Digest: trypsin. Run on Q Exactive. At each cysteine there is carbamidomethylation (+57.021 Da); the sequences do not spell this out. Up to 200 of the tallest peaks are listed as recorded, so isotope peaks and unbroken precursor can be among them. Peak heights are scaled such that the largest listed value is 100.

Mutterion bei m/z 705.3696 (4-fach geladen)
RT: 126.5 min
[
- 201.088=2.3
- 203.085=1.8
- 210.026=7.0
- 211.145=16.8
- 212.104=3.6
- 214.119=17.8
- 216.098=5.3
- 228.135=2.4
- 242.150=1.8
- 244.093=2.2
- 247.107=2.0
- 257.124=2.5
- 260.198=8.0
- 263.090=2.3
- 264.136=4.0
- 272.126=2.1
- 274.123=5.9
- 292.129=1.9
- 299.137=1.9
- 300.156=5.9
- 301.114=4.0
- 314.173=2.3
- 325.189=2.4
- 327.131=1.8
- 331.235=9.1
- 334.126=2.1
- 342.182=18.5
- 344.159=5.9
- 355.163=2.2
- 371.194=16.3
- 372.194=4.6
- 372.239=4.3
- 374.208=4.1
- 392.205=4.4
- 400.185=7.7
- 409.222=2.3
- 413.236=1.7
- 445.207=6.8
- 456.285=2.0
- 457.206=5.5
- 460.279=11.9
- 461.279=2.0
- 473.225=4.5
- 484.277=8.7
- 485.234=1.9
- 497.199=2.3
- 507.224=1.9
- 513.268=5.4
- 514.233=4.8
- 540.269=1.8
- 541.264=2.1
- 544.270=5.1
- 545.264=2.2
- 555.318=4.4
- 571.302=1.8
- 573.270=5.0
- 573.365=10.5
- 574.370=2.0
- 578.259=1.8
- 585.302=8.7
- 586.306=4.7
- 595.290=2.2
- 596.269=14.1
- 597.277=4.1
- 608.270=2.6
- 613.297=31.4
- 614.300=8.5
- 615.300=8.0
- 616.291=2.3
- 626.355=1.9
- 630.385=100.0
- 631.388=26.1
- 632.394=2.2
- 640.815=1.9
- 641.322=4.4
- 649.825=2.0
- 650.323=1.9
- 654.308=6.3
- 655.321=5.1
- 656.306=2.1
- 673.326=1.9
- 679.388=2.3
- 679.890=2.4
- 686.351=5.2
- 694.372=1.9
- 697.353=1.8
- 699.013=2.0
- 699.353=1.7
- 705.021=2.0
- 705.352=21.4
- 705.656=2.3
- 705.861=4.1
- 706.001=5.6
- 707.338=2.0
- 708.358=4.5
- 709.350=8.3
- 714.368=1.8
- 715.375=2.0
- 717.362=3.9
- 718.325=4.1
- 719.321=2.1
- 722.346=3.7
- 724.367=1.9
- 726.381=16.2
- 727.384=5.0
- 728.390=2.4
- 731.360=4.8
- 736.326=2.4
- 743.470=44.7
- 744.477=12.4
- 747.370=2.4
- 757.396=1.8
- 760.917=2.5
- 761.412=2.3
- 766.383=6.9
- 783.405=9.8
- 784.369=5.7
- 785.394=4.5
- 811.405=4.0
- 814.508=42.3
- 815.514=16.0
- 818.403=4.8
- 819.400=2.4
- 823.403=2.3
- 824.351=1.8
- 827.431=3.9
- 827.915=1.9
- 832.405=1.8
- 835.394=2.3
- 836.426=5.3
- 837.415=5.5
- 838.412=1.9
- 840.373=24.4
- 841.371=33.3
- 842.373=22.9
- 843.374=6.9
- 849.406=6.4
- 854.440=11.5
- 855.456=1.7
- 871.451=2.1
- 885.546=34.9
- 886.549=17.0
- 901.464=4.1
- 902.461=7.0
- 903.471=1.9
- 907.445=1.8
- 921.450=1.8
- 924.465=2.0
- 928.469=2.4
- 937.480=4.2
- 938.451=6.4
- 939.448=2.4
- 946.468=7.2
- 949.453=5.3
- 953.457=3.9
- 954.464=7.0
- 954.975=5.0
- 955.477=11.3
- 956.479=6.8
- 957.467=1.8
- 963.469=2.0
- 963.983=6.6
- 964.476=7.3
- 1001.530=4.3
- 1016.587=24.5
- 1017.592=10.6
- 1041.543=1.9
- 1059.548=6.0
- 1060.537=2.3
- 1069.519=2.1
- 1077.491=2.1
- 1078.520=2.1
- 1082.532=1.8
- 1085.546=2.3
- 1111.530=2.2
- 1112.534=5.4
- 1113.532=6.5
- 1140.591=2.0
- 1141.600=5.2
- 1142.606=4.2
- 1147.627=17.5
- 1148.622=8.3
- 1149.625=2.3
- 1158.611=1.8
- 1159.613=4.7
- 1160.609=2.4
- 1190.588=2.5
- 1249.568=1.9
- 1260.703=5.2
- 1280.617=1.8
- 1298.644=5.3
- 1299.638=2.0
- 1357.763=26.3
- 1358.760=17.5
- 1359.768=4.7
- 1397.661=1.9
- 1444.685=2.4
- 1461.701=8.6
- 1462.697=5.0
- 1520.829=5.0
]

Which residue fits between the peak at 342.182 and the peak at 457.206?
A residue mass of 115.027, that of aspartate (D), matches the observed gap of 115.024.

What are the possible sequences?
NVQDGVIGATSQQYPLMMAALGIEAIK (high, 99%)

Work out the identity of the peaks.
260.198 y2 +IK; 331.235 y3 +A; 460.279 y4 +E; 573.365 y5 +I; 630.385 y6 +G; 743.470 y7 +L; 372.239 y7(2+); 814.508 y8 +A; 885.546 y9 +A; 1016.587 y10 +M; 1147.627 y11 +M; 1260.703 y12 +L; 1357.763 y13 +P; 679.388 y13(2+); 1520.829 y14 +Y; 760.917 y14(2+); 214.119 b2 +NV; 342.182 b3 +Q; 457.206 b4 +D; 514.233 b5 +G; 613.297 b6 +V; 726.381 b7 +I; 783.405 b8 +G; 854.440 b9 +A; 1298.644 b13; 1461.701 b14 +Y; 497.199 b5-NH3; 595.290 b6-H2O; 596.269 b6-NH3; 709.350 b7-NH3; 766.383 b8-NH3; 836.426 b9-H2O; 837.415 b9-NH3; 937.480 b10-H2O; 1444.685 b14-NH3; 585.302 a6; 201.088 internal EA; 203.085 internal MA; 211.145 internal PL; 216.098 internal SQ; 228.135 internal VQ; 242.150 internal IGA; 244.093 internal QD; 257.124 internal QQ; 263.090 internal MM; 264.136 internal QY-CO; 272.126 internal DGV; 274.123 internal MAA; 292.129 internal QY; 300.156 internal GIE; 301.114 internal QDG; 314.173 internal IEA; 334.126 internal MMA; 344.159 internal SQQ; 371.194 internal GIEA; 374.208 internal YPL; 400.185 internal VQDG; 445.207 internal TSQQ; 473.225 internal PLMM; 507.224 internal SQQY; 615.300 internal PLMMAA; 372.194 internal GIEA iso1; 461.279 y4 iso1; 574.370 y5 iso1; 586.306 a6 iso1; 597.277 b6-NH3 iso1; 614.300 b6 iso1; 631.388 y6 iso1; 632.394 y6 iso2; 679.890 y13(2+) iso1; 727.384 b7 iso1; 728.390 b7 iso2; 744.477 y7 iso1; 761.412 y14(2+) iso1; 815.514 y8 iso1; 838.412 b9-NH3 iso1; 886.549 y9 iso1; 1017.592 y10 iso1; 1148.622 y11 iso1; 1149.625 y11 iso2; 1299.638 b13 iso1; 1358.760 y13 iso1; 1359.768 y13 iso2; 1462.697 b14 iso1

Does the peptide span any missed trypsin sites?
No missed sites.